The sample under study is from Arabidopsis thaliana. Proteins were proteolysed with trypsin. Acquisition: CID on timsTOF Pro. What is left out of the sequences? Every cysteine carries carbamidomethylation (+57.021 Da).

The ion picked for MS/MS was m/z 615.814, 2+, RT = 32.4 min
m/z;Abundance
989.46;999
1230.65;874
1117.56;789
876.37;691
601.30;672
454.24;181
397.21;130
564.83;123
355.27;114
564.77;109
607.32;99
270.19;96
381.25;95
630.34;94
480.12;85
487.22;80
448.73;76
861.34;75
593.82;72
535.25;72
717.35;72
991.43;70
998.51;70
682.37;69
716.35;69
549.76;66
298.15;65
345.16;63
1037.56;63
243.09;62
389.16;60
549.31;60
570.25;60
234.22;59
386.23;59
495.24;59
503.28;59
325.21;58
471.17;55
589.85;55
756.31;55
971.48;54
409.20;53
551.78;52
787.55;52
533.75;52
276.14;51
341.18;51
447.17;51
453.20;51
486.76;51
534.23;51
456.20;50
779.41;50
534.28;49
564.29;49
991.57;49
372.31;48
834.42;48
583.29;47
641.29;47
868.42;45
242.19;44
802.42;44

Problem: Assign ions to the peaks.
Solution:
ion	m/z
y3	397.21
y4	454.24
y5	601.30
y6	716.35
y7	876.37
y8	989.46
y8++	495.24
y9	1117.56
b2	242.19
b3	355.27
b5	630.34
b7	834.42
y5-H2O	583.29
b7-NH3++	409.20

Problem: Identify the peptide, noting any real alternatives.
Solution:
  LKICDFGYSK	0.99

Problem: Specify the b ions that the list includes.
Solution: b2, b3, b5 and b7.

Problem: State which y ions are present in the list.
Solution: y3, y4, y5, y6, y7, y8 and y9.

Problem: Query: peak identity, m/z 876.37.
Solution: At m/z 876.37 the ion is y7, which denotes the last 7 residues (CDFGYSK), charge 1+.

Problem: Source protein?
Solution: Serine/threonine-protein kinase SRK2E (SRK2E, Q940H6), residues 156 to 165 (not unique: other genes encoding it, 25).